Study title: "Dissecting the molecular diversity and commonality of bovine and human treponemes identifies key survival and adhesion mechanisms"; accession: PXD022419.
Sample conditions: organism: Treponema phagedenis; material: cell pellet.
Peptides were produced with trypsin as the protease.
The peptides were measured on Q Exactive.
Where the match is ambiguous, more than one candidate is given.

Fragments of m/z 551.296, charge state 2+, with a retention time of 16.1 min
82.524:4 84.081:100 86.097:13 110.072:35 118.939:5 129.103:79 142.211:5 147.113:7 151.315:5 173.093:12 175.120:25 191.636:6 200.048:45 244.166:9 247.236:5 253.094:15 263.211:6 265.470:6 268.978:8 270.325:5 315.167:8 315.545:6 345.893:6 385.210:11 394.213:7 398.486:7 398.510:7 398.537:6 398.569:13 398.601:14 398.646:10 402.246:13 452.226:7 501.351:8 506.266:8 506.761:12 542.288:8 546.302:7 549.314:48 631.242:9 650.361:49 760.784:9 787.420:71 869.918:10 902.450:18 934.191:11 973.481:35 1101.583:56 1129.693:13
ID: KADHTFVQR
Est. probability: 99%
Modifications: none | Calculated mass: 1100.5727 Da | Share of listed intensity explained: 55% | Bond coverage: 7 of 8 | Measured neutral mass: 1100.577 Da | Residues the ladder does not order: V7-Q8
Peak labels: 84.081 (K-NH3 immonium); 787.420 (y6); 1101.583 (prec); 650.361 (y5); 549.314 (y4); 973.481 (y8); 110.072 (H immonium); 175.120 (y1); 902.450 (y7); 402.246 (y3); 385.210 (y6-H2O 2+); 542.288 (prec-H2O 2+); 315.167 (b3); 452.226 (b4); 394.213 (y6 2+)